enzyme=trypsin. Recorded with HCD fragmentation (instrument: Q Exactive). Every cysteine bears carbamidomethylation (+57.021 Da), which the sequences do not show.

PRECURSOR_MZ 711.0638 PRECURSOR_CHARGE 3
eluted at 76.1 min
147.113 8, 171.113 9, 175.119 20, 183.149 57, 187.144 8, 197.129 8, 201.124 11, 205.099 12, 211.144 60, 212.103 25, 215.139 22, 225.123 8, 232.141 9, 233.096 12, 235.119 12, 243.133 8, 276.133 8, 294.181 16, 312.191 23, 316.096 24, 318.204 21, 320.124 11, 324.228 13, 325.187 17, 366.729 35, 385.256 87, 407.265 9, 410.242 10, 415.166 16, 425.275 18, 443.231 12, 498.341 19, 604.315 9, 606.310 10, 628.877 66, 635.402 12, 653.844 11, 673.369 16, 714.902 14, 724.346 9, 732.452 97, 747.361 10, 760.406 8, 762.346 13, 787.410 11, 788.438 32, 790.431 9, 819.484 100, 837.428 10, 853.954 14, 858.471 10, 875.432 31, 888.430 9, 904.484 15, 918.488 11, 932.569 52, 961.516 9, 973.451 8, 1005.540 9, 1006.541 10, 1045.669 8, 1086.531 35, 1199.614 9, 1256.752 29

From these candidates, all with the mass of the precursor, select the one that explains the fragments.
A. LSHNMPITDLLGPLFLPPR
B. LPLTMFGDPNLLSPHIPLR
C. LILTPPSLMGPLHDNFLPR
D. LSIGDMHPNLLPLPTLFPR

Candidate B.

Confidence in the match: secure, 99%
Matched peaks:
m/z 819.484: y7
m/z 732.452: y6
m/z 385.256: y3
m/z 628.877: y11++
m/z 211.144: b2
m/z 183.149: a2
m/z 932.569: y8
m/z 366.729: y6++
m/z 1086.531: b10
m/z 788.438: y14++
m/z 875.432: b8
m/z 1256.752: y11
m/z 212.103: PN internal
m/z 312.191: PLT internal
m/z 215.139: LT internal
m/z 318.204: y5++
m/z 175.119: y1
m/z 498.341: y4
m/z 425.275: b4
m/z 325.187: PNL internal
m/z 294.181: PLT-H2O internal
m/z 673.369: y18+++
m/z 904.484: y16++
m/z 714.902: y13++
m/z 853.954: y15++
m/z 324.228: b3
m/z 205.099: FG internal
m/z 235.119: PH internal
m/z 233.096: TM internal
m/z 635.402: y5
m/z 443.231: PLTM internal
m/z 201.124: LS internal
m/z 320.124: FGD internal
m/z 410.242: y7++
m/z 407.265: b4-H2O
m/z 1199.614: b11
m/z 187.144: LT-CO internal
m/z 197.129: LT-H2O internal
m/z 760.406: b7